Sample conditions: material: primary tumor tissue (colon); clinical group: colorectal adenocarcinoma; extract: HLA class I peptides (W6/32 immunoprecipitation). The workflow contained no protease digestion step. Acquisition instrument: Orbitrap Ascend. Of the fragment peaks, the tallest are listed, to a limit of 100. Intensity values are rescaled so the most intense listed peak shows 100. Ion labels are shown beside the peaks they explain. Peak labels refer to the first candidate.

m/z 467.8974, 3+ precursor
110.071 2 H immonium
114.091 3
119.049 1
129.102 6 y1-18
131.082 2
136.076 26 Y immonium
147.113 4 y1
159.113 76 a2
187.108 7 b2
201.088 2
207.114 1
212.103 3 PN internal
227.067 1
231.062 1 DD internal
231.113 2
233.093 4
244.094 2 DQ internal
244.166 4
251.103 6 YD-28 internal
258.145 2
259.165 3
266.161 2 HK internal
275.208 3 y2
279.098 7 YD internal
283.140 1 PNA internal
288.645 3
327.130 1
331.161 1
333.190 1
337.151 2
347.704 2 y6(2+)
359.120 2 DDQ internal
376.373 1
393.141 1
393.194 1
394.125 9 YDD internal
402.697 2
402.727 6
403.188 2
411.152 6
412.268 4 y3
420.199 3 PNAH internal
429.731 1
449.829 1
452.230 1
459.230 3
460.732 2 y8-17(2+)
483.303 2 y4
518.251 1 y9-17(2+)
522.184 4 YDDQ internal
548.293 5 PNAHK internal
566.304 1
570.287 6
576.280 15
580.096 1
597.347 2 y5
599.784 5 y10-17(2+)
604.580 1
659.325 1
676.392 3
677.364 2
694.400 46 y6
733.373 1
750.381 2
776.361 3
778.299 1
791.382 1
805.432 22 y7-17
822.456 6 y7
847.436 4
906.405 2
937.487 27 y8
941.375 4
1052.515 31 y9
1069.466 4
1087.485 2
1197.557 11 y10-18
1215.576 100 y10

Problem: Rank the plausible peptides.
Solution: SVYDDQPNAHKK [99%]

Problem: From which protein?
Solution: Exocyst complex component 6 (EXOC6, Q8TAG9), residues 35 to 46.

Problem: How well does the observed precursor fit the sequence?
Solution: The calculated m/z equals 467.8968; accordingly, the error equals +1.4 ppm.

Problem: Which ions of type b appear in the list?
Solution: b2.